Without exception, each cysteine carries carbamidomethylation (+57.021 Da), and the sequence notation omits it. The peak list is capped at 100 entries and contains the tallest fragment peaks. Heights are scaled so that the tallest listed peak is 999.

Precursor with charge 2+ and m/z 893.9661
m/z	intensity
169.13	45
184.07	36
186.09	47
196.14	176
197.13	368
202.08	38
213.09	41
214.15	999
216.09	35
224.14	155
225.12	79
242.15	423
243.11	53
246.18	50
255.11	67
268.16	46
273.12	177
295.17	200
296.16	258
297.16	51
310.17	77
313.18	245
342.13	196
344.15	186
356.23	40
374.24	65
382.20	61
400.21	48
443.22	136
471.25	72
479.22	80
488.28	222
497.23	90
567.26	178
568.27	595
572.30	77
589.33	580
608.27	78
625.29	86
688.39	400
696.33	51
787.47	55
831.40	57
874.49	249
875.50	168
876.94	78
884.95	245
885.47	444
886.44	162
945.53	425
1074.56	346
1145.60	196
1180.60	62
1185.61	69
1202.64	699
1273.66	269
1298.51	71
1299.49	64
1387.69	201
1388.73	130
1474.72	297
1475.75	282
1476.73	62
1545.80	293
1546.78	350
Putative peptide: QIASNAGAEASVVTNQVK, very strong, 99%
Chemical formula: C74H127N23O28; Precursor error: -2.5 ppm; Matched intensity: 77%; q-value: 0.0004; Measured neutral mass: 1785.918 Da
Interpreted peaks: 246.18 (y2+) | 374.24 (y3+) | 488.28 (y4+) | 589.33 (y5+) | 688.39 (y6+) | 787.47 (y7+) | 874.49 (y8+) | 945.53 (y9+) | 1074.56 (y10+) | 1145.60 (y11+) | 1202.64 (y12+) | 1273.66 (y13+) | 1387.69 (y14+) | 1474.72 (y15+) | 1545.80 (y16+) | 242.15 (b2+) | 313.18 (b3+) | 400.21 (b4+) | 356.23 (y3-H2O+) | 471.25 (y4-NH3+) | 572.30 (y5-NH3+) | 1185.61 (y12-NH3+) | 224.14 (b2-H2O+) | 225.12 (b2-NH3+) | 295.17 (b3-H2O+) | 296.16 (b3-NH3+) | 382.20 (b4-H2O+) | 497.23 (b5-NH3+) | 568.27 (b6-NH3+) | 625.29 (b7-NH3+) | 696.33 (b8-NH3+) | 1180.60 (b13-H2O+) | 214.15 (a2+) | 884.95 (precursor-H2O++) | 885.47 (precursor-NH3++) | 184.07 (internal SN-H2O) | 186.09 (internal NA) | 202.08 (internal SN) | 216.09 (internal TN) | 243.11 (internal NQ) | 255.11 (internal ASN-H2O) | 273.12 (internal ASN) | 344.15 (internal TNQ) | 443.22 (internal VTNQ)

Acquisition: Proteins were digested with trypsin. MS used: Q Exactive.